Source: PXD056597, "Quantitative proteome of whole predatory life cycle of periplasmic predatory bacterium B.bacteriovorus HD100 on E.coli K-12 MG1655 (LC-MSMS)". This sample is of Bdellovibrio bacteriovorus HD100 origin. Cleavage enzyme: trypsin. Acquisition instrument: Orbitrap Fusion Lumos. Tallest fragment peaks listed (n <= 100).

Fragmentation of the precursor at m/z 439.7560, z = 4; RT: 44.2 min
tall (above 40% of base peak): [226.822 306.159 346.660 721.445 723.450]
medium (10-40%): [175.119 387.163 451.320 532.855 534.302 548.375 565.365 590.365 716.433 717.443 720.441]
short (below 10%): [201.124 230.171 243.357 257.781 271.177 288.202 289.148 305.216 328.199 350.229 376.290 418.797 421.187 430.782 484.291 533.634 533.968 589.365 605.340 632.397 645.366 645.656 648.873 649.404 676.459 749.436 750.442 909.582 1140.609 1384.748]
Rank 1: (tmtpro)-VK(tmtpro)IDDRDMR
Confidence in the match: 99%
PTMs: a TMTpro tag on the N-terminus and a TMTpro tag on K2 | Elemental formula: C62[13C]14H132N18[15N]4O22S | Calculated monoisotopic mass: 1754.9958 Da | Intensity explained: 32% | Backbone bonds with an ion: 6 of 8 | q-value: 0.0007 | Precursor neutral mass: 1754.995 Da
Peak annotations: {"175.119": "y1", "289.148": "y4^2", "305.216": "cleaved tag", "306.159": "y2", "346.660": "y5^2", "376.290": "a1", "387.163": "DDR internal", "418.797": "b2^2", "421.187": "y3", "484.291": "b7^3", "532.855": "b4^2", "590.365": "b5^2"}